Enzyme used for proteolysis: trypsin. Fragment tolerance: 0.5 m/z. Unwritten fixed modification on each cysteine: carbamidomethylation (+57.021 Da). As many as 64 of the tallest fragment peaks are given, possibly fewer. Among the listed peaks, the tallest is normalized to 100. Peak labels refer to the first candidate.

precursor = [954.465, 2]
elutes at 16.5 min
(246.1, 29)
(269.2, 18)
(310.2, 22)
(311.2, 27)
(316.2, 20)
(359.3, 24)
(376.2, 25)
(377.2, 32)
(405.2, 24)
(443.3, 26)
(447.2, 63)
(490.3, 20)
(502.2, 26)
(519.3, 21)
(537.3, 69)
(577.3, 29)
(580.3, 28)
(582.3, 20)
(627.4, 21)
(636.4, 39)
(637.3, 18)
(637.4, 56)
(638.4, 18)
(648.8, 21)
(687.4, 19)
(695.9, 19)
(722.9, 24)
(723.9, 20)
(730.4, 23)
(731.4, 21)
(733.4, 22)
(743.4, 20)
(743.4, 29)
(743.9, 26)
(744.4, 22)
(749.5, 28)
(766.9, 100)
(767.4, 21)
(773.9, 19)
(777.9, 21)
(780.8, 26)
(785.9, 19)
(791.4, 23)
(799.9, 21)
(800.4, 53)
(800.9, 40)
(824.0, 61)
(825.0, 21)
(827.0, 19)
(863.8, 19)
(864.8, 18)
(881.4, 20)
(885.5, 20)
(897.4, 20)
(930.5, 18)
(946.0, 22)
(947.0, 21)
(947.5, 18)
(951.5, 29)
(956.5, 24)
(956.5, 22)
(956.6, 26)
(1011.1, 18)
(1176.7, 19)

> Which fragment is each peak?
310.2: y(2) +YK; 537.3: y(4) +NI; 636.4: y(5) +V; 749.5: y(6) +I; 951.5: y(8) +DS; 695.9: y(12)(2+); 766.9: y(14)(2+) +AA; 376.2: b(3) +MMI; 447.2: b(4) +A; 733.4: b(7) +ATN; 519.3: y(4)-H2O; 490.3: a(5); 637.3: y(5) iso1

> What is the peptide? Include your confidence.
{"MMIAATNSHDSIVNIYK": "90%"}

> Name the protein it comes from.
Target of rapamycin complex 1 subunit KOG1 (KOG1, P38873), residues 1532 to 1548.